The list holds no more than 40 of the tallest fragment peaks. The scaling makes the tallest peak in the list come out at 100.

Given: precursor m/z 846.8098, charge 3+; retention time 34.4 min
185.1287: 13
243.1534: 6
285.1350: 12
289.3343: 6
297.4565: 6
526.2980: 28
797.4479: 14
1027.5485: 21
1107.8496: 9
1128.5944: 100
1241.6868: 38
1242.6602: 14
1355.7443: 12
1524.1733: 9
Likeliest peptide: IALQNAVSVSSLLLTTEATVHEIK picked at isotope +1 (probable, 90%)
Modifications: none; Chemical formula: C112H193N29O37; Monoisotopic mass: 2536.4112 Da; Bond coverage: 6 of 23; Observed mass: 2537.408 Da (M+1 peak)
Annotated peaks: 185.1287 -> b2; 526.2980 -> y4; 797.4479 -> b8; 1027.5485 -> y9; 1128.5944 -> y10; 1241.6868 -> y11

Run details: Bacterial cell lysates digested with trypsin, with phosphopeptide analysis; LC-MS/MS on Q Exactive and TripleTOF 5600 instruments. Sample conditions: organism: Helicobacter pylori. Protein digestion was performed with trypsin.